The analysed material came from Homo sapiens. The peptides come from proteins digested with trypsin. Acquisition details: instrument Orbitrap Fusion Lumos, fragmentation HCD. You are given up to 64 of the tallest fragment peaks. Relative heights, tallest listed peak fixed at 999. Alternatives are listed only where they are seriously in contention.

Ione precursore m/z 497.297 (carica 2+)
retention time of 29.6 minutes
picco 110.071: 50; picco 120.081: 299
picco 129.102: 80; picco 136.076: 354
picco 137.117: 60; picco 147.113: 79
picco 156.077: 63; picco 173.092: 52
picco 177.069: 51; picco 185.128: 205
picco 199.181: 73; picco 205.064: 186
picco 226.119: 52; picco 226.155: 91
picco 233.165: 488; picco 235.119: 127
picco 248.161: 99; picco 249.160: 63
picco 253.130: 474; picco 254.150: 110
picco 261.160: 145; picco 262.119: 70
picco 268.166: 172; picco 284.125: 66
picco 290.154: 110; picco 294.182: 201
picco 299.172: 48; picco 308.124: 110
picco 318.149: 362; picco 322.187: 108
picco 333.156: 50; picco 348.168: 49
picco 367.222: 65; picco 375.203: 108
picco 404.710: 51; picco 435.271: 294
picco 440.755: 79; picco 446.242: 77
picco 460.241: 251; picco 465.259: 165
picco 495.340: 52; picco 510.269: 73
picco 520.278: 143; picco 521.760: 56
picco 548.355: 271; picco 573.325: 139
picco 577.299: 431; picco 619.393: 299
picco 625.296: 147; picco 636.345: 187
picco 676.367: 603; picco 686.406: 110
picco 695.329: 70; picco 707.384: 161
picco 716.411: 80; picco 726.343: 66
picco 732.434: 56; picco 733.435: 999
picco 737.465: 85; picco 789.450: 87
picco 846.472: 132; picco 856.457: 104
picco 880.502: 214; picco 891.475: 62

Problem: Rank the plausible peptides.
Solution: LFNAIIHR(+10)
P(correct): 0.99

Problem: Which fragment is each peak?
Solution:
y1: 185.128
y2: 322.187
y3: 435.271
y4: 548.355
y5: 619.393
y6: 733.435
y6++: 367.222
y7: 880.502
y7++: 440.755
b2: 261.160
b3: 375.203
b4: 446.242
y6-NH3: 716.411
a2: 233.165
NAI internal: 299.172
FNA internal: 333.156
imm. H: 110.071
imm. F: 120.081

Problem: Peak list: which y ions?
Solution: y1, y2, y3, y4, y5, y6 and y7.

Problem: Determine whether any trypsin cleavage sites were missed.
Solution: No site was missed.